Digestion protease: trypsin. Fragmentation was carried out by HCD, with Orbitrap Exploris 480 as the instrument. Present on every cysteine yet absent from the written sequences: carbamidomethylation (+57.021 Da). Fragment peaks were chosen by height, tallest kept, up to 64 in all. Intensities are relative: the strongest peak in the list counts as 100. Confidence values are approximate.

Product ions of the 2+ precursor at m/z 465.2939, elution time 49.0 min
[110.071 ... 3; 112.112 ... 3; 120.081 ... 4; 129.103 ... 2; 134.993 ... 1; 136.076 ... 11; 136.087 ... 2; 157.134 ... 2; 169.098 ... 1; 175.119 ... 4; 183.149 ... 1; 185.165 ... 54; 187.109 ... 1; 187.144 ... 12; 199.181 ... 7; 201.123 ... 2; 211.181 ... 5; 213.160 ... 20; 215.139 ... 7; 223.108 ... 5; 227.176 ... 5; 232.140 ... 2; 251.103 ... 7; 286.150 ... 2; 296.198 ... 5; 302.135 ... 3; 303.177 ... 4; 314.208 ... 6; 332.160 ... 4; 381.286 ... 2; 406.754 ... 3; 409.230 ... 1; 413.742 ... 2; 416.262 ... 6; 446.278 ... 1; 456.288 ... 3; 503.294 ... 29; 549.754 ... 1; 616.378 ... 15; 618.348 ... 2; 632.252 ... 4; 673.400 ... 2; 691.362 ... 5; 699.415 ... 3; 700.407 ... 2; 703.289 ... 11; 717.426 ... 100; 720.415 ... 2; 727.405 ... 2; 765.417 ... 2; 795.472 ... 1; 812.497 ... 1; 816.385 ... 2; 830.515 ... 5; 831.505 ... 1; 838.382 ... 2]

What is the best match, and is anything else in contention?
1. VITLSLAGR, high, 99%

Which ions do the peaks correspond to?
175.119 (y1); 185.165 (a2); 187.144 (internal-IT-CO); 201.123 (internal-LS); 213.160 (b2); 215.139 (internal-IT); 232.140 (y2); 286.150 (y3-NH3); 296.198 (b3-H2O); 303.177 (y3); 314.208 (b3); 406.754 (y8-H2O(2+)); 416.262 (y4); 456.288 (precursor-H2O(2+)); 503.294 (y5); 616.378 (y6); 699.415 (y7-H2O); 717.426 (y7); 812.497 (y8-H2O); 830.515 (y8)

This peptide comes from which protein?
Copine-2 (Cpne2, P59108), residues 156 to 164.

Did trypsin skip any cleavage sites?
Zero missed sites.

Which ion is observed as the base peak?
For m/z 717.426, the assignment is y7: the last 7 residues (TLSLAGR), charge 1+.